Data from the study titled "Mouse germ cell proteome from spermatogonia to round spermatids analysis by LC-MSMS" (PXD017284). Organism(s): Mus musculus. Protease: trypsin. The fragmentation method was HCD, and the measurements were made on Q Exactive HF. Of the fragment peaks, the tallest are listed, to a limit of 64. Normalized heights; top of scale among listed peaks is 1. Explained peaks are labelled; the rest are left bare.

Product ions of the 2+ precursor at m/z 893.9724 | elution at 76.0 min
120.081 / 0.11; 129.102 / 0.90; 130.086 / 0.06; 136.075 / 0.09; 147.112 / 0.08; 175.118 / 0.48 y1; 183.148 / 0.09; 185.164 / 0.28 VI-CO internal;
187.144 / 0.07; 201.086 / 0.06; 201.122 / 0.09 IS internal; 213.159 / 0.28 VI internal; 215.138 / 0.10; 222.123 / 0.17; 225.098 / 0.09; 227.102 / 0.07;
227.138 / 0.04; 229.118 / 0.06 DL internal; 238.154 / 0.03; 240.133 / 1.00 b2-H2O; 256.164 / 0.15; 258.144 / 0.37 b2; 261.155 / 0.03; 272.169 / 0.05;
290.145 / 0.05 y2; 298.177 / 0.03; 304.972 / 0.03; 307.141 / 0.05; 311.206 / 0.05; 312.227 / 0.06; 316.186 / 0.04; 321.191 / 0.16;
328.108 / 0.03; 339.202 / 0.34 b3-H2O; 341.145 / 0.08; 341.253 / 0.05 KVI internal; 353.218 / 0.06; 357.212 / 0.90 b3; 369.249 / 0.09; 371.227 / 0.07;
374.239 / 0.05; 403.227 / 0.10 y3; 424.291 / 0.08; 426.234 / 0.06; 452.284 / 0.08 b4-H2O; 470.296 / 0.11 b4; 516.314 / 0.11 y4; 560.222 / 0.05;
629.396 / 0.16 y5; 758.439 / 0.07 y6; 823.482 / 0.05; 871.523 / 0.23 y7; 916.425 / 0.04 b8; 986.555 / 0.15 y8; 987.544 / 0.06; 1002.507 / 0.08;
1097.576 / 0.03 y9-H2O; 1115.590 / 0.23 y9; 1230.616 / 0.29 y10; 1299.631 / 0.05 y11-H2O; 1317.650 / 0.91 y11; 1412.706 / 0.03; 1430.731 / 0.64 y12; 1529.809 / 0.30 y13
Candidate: EKVISDEDLELLLDR (confident, 99%)
Mods: none
Calculated mass: 1785.9360 Da
Explained intensity: 69%
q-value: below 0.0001
Organism: Mus musculus
Order not fixed by the main ion series: E1-K2